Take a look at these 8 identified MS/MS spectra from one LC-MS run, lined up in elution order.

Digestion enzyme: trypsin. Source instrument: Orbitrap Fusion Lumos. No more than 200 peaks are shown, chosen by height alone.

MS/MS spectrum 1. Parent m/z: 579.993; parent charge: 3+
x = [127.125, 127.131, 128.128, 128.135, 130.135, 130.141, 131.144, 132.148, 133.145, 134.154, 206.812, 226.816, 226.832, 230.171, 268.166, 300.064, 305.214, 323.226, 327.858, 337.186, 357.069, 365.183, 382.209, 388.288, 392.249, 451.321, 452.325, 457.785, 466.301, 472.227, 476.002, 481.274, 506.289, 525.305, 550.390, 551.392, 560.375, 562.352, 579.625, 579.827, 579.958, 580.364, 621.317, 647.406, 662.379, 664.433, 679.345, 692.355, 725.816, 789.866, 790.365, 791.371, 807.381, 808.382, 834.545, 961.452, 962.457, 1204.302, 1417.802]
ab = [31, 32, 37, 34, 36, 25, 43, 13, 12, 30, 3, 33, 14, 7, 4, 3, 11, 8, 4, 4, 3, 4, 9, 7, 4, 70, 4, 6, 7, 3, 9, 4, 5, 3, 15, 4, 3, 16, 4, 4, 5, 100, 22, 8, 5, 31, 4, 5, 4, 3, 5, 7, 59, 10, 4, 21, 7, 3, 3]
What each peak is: reporter (127.125), reporter (127.131), reporter (128.128), reporter (128.135), reporter (130.135), reporter (130.141), reporter (131.144), reporter (132.148), reporter (133.145), reporter (134.154), PGL internal (268.166), cleaved tag (305.214), PGLN internal (382.209), b1 (392.249), y1 (451.321), y1 isotope (452.325), y6-NH3^2 (457.785), y6^2 (466.301), PGLNV internal (481.274), b2 (506.289), y2 (550.390), y2 isotope (551.392), b3 (621.317), y3-NH3 (647.406), y3 (664.433), b4 (692.355), b5 (807.381), b5 isotope (808.382), y5 (834.545), b7 (961.452), b7 isotope (962.457)
Best hit: (tmtpro)-SNDADPGLNVK(tmtpro)
ID confidence: 0.99

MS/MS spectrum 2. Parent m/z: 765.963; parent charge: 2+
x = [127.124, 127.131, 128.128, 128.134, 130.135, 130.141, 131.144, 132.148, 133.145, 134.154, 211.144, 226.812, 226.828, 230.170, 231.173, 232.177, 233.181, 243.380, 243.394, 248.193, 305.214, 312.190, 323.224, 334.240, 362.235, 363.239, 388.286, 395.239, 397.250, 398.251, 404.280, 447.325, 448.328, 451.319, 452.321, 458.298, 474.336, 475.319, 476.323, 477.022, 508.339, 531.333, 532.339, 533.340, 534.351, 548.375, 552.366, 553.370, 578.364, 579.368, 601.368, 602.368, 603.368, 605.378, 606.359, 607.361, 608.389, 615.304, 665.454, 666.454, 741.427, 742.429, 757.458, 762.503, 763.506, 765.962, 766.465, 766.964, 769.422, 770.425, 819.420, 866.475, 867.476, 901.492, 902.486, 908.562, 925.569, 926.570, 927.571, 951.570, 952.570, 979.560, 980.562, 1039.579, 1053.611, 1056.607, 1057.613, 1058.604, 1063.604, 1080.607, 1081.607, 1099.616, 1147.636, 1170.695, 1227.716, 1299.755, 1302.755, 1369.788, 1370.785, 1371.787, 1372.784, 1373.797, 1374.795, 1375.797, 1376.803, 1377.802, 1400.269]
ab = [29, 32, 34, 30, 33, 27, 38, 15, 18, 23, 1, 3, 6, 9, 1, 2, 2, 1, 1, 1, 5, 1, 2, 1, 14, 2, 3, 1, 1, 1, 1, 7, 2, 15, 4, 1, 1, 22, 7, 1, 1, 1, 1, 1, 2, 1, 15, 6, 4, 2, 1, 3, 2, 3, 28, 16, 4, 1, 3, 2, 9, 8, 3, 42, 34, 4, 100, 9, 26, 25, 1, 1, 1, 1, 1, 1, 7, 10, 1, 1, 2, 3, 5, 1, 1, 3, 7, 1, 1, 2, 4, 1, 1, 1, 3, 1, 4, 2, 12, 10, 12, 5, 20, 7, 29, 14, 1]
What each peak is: reporter (127.124), reporter (127.131), reporter (128.128), reporter (128.134), reporter (130.135), reporter (130.141), reporter (131.144), reporter (132.148), reporter (133.145), reporter (134.154), PL internal (211.144), cleaved tag (305.214), PLT internal (312.190), a1 (334.240), b1 (362.235), b1 isotope (363.239), a2 (447.325), a2 isotope (448.328), y1 (451.319), y1 isotope (452.321), b2 (475.319), b2 isotope (476.323), y2-H2O (534.351), y2 (552.366), y2 isotope (553.370), a3 (578.364), a3 isotope (579.368), b3 (606.359), b3 isotope (607.361), y3 (665.454), y3 isotope (666.454), a4 (741.427), a4 isotope (742.429), y4 (762.503), y4 isotope (763.506), precursor^2 (765.962), b4 (769.422), b4 isotope (770.425), b5 (866.475), b5 isotope (867.476), y5 (925.569), a6 (951.570), b6 (979.560), y6-NH3 (1039.579), y6 (1056.607), b7 (1080.607)
Best hit: (tmtpro)-GIMYPLTK(tmtpro)
ID confidence: 0.99

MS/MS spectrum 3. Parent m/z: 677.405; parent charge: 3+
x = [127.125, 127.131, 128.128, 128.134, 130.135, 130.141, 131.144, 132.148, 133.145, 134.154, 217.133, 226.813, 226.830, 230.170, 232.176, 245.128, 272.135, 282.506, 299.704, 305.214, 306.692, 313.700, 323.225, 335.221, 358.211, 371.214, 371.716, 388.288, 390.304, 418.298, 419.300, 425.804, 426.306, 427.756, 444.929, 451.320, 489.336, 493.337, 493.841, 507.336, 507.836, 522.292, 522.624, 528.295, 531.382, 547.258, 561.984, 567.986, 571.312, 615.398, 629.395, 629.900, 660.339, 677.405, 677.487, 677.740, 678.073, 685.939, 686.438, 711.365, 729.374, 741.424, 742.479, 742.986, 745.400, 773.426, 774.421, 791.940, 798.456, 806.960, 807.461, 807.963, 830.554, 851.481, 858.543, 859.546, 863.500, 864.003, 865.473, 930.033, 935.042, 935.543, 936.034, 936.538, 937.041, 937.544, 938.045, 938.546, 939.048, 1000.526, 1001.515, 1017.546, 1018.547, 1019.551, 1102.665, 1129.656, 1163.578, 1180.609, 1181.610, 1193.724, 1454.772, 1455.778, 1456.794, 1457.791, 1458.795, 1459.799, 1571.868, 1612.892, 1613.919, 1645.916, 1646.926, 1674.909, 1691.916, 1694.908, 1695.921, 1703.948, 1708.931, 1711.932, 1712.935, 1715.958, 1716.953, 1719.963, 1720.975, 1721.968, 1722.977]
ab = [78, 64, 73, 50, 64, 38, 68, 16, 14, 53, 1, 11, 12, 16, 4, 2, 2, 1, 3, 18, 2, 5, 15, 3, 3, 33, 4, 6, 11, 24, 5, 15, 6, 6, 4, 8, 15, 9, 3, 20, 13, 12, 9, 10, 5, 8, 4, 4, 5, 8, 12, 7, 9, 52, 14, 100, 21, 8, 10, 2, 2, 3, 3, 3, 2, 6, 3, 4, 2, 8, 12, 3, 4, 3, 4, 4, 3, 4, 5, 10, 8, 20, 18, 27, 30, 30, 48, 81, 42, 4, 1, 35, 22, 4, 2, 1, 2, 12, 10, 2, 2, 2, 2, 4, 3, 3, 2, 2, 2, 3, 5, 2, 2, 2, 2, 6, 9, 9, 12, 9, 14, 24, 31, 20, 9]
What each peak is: reporter (127.125), reporter (127.131), reporter (128.128), reporter (128.134), reporter (130.135), reporter (130.141), reporter (131.144), reporter (132.148), reporter (133.145), reporter (134.154), y2-NH3 (272.135), cleaved tag (305.214), PFL internal (358.211), a1 (390.304), b1 (418.298), b1 isotope (419.300), b2^2 (425.804), b2^2 isotope (426.306), b3^2 (507.336), b3^2 isotope (507.836), y5 (547.258), b5^2 (629.395), b5^2 isotope (629.900), y6 (660.339), precursor^3 (677.405), precursor^3 isotope (677.740), precursor^3 2nd isotope (678.073), b6^2 (685.939), b6^2 isotope (686.438), b7^2 (742.479), b7^2 isotope (742.986), y7 (773.426), y11^2 (806.960), y11^2 isotope (807.461), y11^2 2nd isotope (807.963), y9-NH3 (1000.526), y9 (1017.546), y9 isotope (1018.547), y9 2nd isotope (1019.551), y10-NH3 (1163.578), y10 (1180.609), y10 isotope (1181.610)
Best hit: (tmtpro)-IK(tmtpro)YPFLLSNGNR
ID confidence: 0.99

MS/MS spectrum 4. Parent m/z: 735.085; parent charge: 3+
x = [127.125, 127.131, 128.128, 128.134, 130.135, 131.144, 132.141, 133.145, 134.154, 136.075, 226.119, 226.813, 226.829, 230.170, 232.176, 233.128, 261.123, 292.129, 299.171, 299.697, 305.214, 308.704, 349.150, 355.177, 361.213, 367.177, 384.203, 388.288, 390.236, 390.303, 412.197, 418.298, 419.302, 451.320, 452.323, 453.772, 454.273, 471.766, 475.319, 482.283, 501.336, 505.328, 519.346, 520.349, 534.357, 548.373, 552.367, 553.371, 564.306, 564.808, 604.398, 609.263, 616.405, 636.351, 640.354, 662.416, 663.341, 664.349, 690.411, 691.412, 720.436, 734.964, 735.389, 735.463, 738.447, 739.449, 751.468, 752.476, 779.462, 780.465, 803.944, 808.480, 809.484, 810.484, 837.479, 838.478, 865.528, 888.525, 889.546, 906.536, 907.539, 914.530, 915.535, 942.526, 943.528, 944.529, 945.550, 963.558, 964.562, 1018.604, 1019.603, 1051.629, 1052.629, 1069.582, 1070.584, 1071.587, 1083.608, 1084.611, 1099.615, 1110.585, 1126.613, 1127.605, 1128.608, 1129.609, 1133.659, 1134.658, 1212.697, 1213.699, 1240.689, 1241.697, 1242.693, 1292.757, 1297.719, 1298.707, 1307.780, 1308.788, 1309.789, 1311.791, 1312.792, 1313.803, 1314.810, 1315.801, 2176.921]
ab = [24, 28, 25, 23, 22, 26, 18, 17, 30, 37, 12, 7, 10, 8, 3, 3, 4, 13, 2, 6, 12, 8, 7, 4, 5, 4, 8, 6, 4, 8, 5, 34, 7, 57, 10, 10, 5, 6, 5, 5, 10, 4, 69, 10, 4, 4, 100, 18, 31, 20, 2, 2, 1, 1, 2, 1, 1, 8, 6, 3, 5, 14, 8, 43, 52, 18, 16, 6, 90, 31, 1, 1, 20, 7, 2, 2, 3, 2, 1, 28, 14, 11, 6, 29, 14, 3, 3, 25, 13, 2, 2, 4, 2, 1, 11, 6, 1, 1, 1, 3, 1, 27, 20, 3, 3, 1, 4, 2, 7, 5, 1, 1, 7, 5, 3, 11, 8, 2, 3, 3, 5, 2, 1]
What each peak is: reporter (127.125), reporter (127.131), reporter (128.128), reporter (128.134), reporter (130.135), reporter (131.144), reporter (132.141), reporter (133.145), reporter (134.154), imm. Y (136.075), GPA internal (226.119), PY-CO internal (233.128), PY internal (261.123), YQ internal (292.129), QGI internal (299.171), cleaved tag (305.214), YQG internal (349.150), PAW internal (355.177), y3-NH3^2 (361.213), a1 (390.303), GPAW internal (412.197), b1 (418.298), b1 isotope (419.302), y1 (451.320), y1 isotope (452.323), y5^2 (453.772), y5^2 isotope (454.273), y6^2 (482.283), b2-H2O (501.336), b2 (519.346), b2 isotope (520.349), y2-H2O (534.357), y2 (552.367), y2 isotope (553.371), PYYQG internal (609.263), b3 (616.405), y3-H2O (720.436), y3 (738.447), y3 isotope (739.449), a4 (751.468), a4 isotope (752.476), b4 (779.462), b4 isotope (780.465), y4 (809.484), y4 isotope (810.484), y5-H2O (888.525), y5 (906.536), y5 isotope (907.539), a5 (914.530), a5 isotope (915.535), b5 (942.526), b5 isotope (943.528), b5 2nd isotope (944.529), y6-H2O (945.550), y6 (963.558), y6 isotope (964.562), b6 (1070.584), b6 isotope (1071.587), a7 (1099.615), b7-NH3 (1110.585), b7 (1127.605), b7 isotope (1128.608), b7 2nd isotope (1129.609), y8 (1133.659), y8 isotope (1134.658), a8 (1212.697), a8 isotope (1213.699), b8 (1240.689), b8 isotope (1241.697), b8 2nd isotope (1242.693), b9 (1297.719)
Best hit: (tmtpro)-LTPYYQGIGPAWTK(tmtpro)
ID confidence: 0.99

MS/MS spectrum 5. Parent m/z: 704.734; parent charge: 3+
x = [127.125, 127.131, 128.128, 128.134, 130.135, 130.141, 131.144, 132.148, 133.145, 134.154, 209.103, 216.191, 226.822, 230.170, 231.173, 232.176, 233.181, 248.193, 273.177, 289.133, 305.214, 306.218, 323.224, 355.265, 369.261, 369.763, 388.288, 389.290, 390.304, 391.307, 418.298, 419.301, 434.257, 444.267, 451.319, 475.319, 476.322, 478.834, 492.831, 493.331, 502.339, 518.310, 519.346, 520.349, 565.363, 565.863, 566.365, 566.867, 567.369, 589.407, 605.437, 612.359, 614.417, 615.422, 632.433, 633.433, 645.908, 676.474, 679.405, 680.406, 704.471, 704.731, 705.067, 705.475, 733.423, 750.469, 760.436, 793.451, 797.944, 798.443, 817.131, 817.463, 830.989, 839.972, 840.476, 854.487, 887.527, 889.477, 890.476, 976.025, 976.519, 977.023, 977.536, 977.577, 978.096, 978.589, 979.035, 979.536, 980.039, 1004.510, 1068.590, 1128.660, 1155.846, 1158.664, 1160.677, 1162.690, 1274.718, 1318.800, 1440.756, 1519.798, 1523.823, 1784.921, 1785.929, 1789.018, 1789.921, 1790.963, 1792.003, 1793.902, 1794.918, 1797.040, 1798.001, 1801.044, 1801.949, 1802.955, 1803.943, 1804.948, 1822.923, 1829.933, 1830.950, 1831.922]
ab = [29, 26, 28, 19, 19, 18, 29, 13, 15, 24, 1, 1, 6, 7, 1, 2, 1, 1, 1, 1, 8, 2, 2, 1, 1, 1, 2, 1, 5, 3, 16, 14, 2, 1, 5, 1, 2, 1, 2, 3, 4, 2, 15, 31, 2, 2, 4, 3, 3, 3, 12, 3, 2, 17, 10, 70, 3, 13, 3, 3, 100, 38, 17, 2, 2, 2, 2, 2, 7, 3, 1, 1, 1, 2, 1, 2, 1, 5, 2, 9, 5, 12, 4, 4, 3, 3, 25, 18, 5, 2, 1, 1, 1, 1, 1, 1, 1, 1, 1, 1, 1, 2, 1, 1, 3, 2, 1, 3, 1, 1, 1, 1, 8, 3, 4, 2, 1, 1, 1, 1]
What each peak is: reporter (127.125), reporter (127.131), reporter (128.128), reporter (128.134), reporter (130.135), reporter (130.141), reporter (131.144), reporter (132.148), reporter (133.145), reporter (134.154), y2-NH3 (289.133), cleaved tag (305.214), cleaved tag isotope (306.218), b1 (434.257), y4 (518.310), b5^2 (612.359), precursor^3 (704.731), precursor^3 isotope (705.067), b7^2 (733.423), y6 (760.436), b8^2 (797.944), b8^2 isotope (798.443), y11^2 (839.972), y11^2 isotope (840.476), b9^2 (854.487), y7 (889.477), y7 isotope (890.476), y8 (1004.510), b10-H2O (1789.018)
Best hit: (tmtpro)-EELK(tmtpro)DELEIVMR
ID confidence: 0.90

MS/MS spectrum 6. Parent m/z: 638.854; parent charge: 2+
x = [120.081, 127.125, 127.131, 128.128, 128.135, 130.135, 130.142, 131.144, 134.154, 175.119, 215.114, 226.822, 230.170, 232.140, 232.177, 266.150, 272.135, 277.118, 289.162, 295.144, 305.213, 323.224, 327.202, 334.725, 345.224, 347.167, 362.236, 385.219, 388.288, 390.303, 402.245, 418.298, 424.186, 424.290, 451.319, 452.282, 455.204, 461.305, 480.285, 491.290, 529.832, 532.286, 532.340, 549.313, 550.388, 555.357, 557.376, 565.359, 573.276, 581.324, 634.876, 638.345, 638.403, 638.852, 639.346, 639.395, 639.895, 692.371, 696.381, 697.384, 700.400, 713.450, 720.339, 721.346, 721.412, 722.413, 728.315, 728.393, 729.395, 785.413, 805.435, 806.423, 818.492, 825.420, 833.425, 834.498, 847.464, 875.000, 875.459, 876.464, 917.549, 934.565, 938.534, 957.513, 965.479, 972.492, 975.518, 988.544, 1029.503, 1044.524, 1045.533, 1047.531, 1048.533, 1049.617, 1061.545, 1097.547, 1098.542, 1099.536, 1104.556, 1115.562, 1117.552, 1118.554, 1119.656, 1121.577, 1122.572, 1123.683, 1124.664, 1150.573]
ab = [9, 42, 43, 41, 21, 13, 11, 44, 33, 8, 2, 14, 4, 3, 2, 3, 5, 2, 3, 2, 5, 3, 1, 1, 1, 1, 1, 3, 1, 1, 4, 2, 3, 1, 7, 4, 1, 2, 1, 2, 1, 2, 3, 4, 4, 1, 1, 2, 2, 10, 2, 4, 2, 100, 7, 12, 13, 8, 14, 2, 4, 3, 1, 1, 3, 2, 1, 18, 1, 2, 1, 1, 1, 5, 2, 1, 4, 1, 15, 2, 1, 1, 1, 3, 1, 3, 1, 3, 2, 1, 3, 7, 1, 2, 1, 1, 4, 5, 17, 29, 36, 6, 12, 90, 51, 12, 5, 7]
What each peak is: imm. F (120.081), reporter (127.125), reporter (127.131), reporter (128.128), reporter (128.135), reporter (130.135), reporter (130.142), reporter (131.144), reporter (134.154), y1 (175.119), y2-NH3 (215.114), y2 (232.140), y3-NH3 (272.135), y3 (289.162), cleaved tag (305.213), y4-NH3 (385.219), y4 (402.245), EFF internal (424.186), a1 (424.290), b1 (452.282), y5-NH3 (532.286), y5 (549.313), b2 (581.324), precursor^2 (638.852), y6 (696.381), y6 isotope (697.384), a3 (700.400), b3 (728.393), b3 isotope (729.395), y7 (825.420), a4 (847.464), b4 (875.459), b4 isotope (876.464), b5 (988.544)
Best hit: (tmtpro)-FEFFIGGR
ID confidence: 0.99

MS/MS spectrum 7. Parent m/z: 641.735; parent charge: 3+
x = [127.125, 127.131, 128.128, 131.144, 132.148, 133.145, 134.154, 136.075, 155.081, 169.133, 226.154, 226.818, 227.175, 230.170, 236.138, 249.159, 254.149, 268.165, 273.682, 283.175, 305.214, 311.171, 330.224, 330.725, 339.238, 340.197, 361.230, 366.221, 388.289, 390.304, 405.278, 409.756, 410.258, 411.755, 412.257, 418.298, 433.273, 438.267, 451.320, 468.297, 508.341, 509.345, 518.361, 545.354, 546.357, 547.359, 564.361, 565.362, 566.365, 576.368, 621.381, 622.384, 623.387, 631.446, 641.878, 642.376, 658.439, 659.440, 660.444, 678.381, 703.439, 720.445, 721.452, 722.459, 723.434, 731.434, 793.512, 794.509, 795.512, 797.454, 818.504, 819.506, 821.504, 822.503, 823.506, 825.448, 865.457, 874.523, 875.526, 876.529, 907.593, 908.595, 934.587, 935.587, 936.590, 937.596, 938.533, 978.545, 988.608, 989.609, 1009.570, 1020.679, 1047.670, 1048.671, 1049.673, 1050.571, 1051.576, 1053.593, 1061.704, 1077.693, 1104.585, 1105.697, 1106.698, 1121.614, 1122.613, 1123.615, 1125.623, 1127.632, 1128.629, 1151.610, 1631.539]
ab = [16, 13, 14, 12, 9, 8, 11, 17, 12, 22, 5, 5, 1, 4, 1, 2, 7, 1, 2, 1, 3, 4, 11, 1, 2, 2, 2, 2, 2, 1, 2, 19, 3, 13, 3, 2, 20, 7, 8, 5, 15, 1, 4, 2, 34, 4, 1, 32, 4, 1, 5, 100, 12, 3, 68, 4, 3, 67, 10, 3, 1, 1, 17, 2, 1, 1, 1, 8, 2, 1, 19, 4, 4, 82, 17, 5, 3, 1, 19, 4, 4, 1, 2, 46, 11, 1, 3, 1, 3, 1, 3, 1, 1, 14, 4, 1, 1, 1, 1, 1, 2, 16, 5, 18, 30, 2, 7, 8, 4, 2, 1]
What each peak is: reporter (127.125), reporter (127.131), reporter (128.128), reporter (131.144), reporter (132.148), reporter (133.145), reporter (134.154), imm. Y (136.075), GP internal (155.081), IL internal (227.175), GPV internal (254.149), LGP internal (268.165), cleaved tag (305.214), GPVG internal (311.171), y5^2 (361.230), a1 (405.278), y6^2 (409.756), y6^2 isotope (410.258), b1 (433.273), y7^2 (438.267), y1 (451.320), y2 (508.341), y2 isotope (509.345), a2 (518.361), b2 (546.357), b2 isotope (547.359), y3 (565.362), y3 isotope (566.365), y4 (622.384), y4 isotope (623.387), a3 (631.446), b3 (659.440), b3 isotope (660.444), y5 (721.452), y5 isotope (722.459), a4 (794.509), a4 isotope (795.512), y6 (818.504), y6 isotope (819.506), b4 (822.503), b4 isotope (823.506), y7 (875.526), y7 isotope (876.529), a5 (907.593), a5 isotope (908.595), b5 (935.587), b5 isotope (936.590), b5 2nd isotope (937.596), y8 (988.608), y8 isotope (989.609), a6 (1020.679), b6 (1048.671), b6 isotope (1049.673), a7 (1077.693), b7 (1105.697), b7 isotope (1106.698)
Best hit: (tmtpro)-QILYLLGPVGGGK(tmtpro)
ID confidence: 0.99

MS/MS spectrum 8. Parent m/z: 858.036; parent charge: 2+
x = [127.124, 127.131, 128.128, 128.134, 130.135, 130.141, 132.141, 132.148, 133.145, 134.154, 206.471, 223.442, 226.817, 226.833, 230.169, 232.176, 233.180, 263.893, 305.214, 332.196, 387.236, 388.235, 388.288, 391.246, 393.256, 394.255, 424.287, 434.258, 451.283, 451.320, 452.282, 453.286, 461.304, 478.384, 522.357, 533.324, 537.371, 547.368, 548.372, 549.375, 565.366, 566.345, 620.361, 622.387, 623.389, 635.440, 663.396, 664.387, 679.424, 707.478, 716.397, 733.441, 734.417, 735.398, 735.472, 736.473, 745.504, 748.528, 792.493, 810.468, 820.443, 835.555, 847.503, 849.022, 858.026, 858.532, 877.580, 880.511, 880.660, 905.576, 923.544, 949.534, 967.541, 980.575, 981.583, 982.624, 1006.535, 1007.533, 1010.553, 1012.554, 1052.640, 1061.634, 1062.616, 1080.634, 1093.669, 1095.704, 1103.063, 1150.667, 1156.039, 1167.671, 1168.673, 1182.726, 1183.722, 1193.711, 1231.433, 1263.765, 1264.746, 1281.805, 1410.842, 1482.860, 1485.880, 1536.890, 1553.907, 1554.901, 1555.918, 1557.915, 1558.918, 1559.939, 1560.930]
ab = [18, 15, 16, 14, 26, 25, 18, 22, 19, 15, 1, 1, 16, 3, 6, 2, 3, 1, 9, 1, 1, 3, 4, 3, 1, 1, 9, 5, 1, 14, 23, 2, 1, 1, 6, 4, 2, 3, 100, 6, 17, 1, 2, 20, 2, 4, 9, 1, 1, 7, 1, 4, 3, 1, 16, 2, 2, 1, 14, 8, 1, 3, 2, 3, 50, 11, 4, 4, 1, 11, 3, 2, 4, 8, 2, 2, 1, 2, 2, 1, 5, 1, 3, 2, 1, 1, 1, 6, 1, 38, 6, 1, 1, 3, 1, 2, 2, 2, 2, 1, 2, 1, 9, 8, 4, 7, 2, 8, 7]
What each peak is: reporter (127.124), reporter (127.131), reporter (128.128), reporter (128.134), reporter (130.135), reporter (130.141), reporter (132.141), reporter (132.148), reporter (133.145), reporter (134.154), cleaved tag (305.214), b1 (434.258), y1 (451.320), y2 (522.357), b2 (533.324), b3 (620.361), y3 (635.440), b4 (733.441), y4 (748.528), y5 (835.555), precursor-H2O^2 (849.022), b5 (880.511), b6-H2O (949.534), b6 (967.541), y6 (982.624), b7-H2O (1062.616), b7 (1080.634), y7 (1095.704), b8 (1193.711), b9 (1264.746), y9 (1281.805)
Best hit: (tmtpro)-EVSLFSILAK(tmtpro)
ID confidence: 0.90